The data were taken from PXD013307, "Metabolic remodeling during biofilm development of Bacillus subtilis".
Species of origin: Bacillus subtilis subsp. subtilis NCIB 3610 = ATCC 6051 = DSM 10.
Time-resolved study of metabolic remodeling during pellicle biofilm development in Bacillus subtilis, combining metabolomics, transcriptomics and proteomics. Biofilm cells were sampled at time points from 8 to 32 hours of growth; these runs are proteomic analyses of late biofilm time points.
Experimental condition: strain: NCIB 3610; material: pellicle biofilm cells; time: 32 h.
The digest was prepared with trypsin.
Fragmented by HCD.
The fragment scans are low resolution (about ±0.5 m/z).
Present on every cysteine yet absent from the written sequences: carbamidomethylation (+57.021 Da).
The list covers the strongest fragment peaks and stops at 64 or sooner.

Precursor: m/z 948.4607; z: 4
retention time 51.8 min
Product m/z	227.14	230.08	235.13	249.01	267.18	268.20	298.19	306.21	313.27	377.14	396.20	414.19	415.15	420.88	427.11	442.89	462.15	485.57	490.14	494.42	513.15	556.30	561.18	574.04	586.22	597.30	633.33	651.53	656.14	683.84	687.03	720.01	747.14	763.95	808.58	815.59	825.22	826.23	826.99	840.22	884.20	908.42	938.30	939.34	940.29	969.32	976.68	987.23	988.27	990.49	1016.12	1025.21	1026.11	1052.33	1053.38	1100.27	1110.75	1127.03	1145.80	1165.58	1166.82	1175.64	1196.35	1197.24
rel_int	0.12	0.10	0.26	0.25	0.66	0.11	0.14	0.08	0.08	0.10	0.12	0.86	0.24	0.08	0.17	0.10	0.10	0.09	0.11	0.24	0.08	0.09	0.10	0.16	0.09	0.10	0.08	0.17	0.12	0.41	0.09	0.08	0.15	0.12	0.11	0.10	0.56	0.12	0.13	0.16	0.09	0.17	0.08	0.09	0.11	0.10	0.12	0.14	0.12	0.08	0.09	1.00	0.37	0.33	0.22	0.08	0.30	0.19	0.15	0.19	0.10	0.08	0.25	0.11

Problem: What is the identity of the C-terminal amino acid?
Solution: Arginine, written R.

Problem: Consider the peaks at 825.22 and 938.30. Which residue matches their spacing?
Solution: Gap 113.08: leucine or isoleucine (L/I), residue mass 113.08.

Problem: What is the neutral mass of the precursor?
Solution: Mass (neutral) 3789.814 Da, computed as (m/z − 1.00728) × 4.

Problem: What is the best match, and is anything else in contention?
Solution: EHFPEAEM(ox)IAGTATAGIPHAALAADHLNLPMCYVR (99%)

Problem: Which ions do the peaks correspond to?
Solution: y4 (597.30); y6 (825.22); y7 (938.30); y8 (1052.33); y9 (1165.58); y17++ (976.68); y18++ (1025.21); y18+++ (683.84); y21++ (1145.80); y22++ (1196.35); y33+++ (1175.64); b2 (267.18); b3 (414.19); b7 (840.22); b7++ (420.88); b8 (987.23); b9 (1100.27); b10++ (586.22); b2-H2O (249.01); b8-H2O (969.32); b3 13C (415.15); y6 13C (826.23); y8 13C (1053.38)